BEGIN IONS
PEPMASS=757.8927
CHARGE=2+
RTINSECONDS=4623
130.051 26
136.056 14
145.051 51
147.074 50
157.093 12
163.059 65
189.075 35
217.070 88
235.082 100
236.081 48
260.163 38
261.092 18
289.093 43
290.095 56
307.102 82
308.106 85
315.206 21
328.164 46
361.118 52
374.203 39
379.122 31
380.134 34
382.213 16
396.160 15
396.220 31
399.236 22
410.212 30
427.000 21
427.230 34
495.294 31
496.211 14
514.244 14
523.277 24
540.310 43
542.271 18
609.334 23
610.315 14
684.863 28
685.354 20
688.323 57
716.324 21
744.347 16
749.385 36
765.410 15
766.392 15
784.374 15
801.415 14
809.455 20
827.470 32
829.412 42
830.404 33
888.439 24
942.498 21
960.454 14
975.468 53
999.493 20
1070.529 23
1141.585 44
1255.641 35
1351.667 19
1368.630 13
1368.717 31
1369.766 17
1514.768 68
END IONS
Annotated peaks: y7 (688.32), y10 (975.47), y1 (147.07), b4 (328.16), b13 (1141.59), b6 (540.31), y3 (374.20), y2 (260.16), prec-NH3²⁺ (749.39), b14 (1255.64), b5 (427.23), b9 (827.47), b15 (1368.72), y1-NH3 (130.05), y9 (888.44), b7-H2O (609.33), b12 (1070.53), a5 (399.24), b9-H2O (809.46), b11 (999.49), b15-NH3 (1351.67), y8-NH3 (784.37), b7-NH3 (610.32), y8 (801.42)
Candidates, best first: {"VGGNVISSLGDAANLQ": 0.99}
Modified residues: none
Formula: C63H107N19O24
Error: -1.8 ppm
Explained intensity: 36%
Order not fixed by the main ion series: V1-N4, G10-D11

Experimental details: Recorded for this sample: organism: Physcomitrella patens. The protease here was trypsin. The mass spectrometer was TripleTOF 5600.